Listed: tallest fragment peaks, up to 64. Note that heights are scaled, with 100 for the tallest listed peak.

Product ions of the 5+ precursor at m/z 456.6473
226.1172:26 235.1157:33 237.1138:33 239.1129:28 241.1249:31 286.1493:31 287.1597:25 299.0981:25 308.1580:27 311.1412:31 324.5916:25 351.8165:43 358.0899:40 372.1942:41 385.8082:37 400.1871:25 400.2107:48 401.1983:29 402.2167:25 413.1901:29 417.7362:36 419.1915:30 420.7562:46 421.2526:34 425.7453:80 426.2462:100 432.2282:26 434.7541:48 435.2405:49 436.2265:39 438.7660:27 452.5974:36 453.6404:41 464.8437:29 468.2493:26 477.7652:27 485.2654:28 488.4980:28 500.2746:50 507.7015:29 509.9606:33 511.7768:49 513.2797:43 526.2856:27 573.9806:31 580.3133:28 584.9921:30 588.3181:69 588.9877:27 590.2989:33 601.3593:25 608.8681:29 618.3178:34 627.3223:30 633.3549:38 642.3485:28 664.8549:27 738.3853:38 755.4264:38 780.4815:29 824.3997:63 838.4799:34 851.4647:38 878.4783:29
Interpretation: RENLNKLMTNLKSTHPHFV (confidence 99%)
Modified residues: none | Calculated mass: 2278.2005 Da | Intensity explained: 30% | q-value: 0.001 | Protein match: Myosin-4 (Myh4, Q5SX39) | Protein positions: 656-674
Peak annotations: [(426.2462, "b_7-17^2"), (425.7453, "b_7-18^2"), (824.3997, "y_7"), (500.2746, "b_8^2"), (434.7541, "b_7^2"), (513.2797, "b_4"), (372.1942, "a_3"), (738.3853, "b_6-17"), (755.4264, "b_6"), (851.4647, "b_7-17"), (286.1493, "b_2"), (627.3223, "b_5"), (468.2493, "y_8-17^2"), (400.1871, "b_3"), (402.2167, "y_3")]

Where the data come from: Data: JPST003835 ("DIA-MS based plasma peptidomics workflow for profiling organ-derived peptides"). Taxonomy: Mus musculus. Conditions of this sample: material: muscle; extract: endogenous peptide extract. Digestion: none; peptides measured without protease treatment. Data were collected on timsTOF HT.